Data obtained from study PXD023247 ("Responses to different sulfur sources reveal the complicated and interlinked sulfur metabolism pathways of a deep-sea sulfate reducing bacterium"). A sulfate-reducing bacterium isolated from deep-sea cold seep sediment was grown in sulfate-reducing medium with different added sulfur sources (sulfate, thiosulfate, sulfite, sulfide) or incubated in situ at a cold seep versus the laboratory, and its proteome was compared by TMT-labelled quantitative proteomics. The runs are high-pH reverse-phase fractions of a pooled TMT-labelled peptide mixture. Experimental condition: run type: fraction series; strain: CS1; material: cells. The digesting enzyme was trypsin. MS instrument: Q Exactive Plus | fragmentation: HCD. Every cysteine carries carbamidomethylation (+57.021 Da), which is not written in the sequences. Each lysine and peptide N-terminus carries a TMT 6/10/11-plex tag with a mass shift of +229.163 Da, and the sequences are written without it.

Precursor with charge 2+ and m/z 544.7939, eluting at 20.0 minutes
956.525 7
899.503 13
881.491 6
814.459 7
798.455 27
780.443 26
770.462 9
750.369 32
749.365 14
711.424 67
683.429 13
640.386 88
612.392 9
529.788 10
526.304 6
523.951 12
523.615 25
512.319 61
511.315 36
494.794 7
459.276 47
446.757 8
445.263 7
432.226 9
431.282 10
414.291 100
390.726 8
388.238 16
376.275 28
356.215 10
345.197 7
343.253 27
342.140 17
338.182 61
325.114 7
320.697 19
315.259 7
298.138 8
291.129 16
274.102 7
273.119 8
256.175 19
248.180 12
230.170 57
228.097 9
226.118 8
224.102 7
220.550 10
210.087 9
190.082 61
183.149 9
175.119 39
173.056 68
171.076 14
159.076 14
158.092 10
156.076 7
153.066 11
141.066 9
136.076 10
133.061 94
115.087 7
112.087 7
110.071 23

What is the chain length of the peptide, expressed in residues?
A total of 9 residues.

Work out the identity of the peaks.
[(133.061, "y1"), (141.066, "int. AS-H2O"), (159.076, "int. AS"), (173.056, "y2-NH3"), (190.082, "y2"), (230.170, "cleaved tag"), (273.119, "y3-H2O"), (274.102, "y3-NH3"), (291.129, "y3"), (298.138, "int. APE"), (315.259, "a1"), (343.253, "b1"), (414.291, "b2"), (612.392, "a4"), (640.386, "b4"), (683.429, "a5"), (711.424, "b5"), (770.462, "a6"), (780.443, "b6-H2O"), (798.455, "b6"), (881.491, "b7-H2O"), (899.503, "b7"), (956.525, "b8")]

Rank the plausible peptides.
LAPEASTGN - very high

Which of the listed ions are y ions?
y1, y2 and y3.